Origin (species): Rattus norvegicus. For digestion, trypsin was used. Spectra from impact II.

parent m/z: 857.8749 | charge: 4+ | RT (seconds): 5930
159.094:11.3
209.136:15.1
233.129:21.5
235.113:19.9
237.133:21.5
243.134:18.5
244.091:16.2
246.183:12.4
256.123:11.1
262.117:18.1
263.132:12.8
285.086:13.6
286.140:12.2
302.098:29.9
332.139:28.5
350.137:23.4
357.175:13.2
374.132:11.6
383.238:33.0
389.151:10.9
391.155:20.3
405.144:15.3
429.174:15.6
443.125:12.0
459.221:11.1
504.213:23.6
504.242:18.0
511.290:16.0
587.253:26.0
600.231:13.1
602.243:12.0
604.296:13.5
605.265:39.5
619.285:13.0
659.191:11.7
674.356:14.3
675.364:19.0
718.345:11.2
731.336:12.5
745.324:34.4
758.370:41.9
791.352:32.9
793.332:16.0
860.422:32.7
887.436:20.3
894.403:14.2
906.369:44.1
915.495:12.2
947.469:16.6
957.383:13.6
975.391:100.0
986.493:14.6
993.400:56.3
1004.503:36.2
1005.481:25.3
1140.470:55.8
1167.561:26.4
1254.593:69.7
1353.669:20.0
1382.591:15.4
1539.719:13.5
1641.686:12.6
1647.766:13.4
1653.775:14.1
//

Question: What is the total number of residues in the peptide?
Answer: Its length is 29 residues.

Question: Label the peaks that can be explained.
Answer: b9-H2O+ at 975.391 | y10+ at 1254.593 | b9+ at 993.400 | b10+ at 1140.470 | b8+ at 906.369 | b6+ at 605.265 | y8+ at 1004.503 | y3+ at 383.238 | b7+ at 791.352 | int(DGE) at 302.098 | b3-H2O+ at 332.139 | y9+ at 1167.561 | b6-H2O+ at 587.253 | b5+ at 504.213 | int(HV) at 237.133 | y11+ at 1353.669 | int(LE) at 243.134 | int(NF) at 262.117 | int(FLEN) at 504.242 | y7+ at 947.469 | int(EN) at 244.091 | y4+ at 511.290 | b12+ at 1382.591 | y8-H2O+ at 986.493 | y5+ at 674.356 | y13+ at 1539.719 | int(LEN) at 357.175 | y10-NH3++ at 619.285 | b28++ at 1641.686 | y2+ at 246.183 | int(GEV) at 286.140 | immonium W at 159.094

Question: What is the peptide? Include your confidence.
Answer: HPDPGTWDSFLENFMDGEVSYGSWYQHVK
P(correct): 99%
Other contenders: -

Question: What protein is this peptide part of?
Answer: Sulfotransferase 1A1 (Sult1a1, P17988), residues 145 to 173.